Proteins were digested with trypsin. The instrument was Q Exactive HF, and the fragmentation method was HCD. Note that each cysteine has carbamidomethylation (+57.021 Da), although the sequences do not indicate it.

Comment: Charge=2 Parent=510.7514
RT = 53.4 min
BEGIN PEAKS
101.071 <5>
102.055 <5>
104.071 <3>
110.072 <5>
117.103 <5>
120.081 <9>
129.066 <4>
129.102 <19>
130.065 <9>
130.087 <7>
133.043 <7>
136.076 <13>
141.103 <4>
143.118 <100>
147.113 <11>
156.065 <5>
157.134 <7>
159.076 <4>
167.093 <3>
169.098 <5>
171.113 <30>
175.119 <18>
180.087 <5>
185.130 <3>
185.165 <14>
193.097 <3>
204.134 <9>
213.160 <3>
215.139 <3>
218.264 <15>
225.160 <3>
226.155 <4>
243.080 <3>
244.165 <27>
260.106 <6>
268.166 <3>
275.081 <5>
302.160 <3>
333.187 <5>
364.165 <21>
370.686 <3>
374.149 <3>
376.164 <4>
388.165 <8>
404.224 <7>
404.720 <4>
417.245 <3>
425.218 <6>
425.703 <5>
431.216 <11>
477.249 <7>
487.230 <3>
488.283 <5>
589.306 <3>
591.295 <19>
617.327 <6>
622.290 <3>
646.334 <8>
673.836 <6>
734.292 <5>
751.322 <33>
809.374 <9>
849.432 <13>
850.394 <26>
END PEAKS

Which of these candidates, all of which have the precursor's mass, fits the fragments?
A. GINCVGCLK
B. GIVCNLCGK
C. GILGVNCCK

GIVCNLCGK, labeled B. Matching the b and y ions to the spectrum gives 5 for A, 10 for B and 4 for C.

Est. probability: 99%
Marked peaks:
147.113: y1
204.134: y2
364.165: y3
477.249: y4
591.295: y5
751.322: y6
376.164: y6^2+
850.394: y7
425.703: y7^2+
171.113: b2
129.102: y1-H2O
130.087: y1-NH3
734.292: y6-NH3
143.118: a2
185.165: int(IV-CO)
213.160: int(IV)
260.106: int(VC)
275.081: int(CN)
374.149: int(VCN)
388.165: int(CNL)
487.230: int(IVCN)
133.043: Imm-C(cam)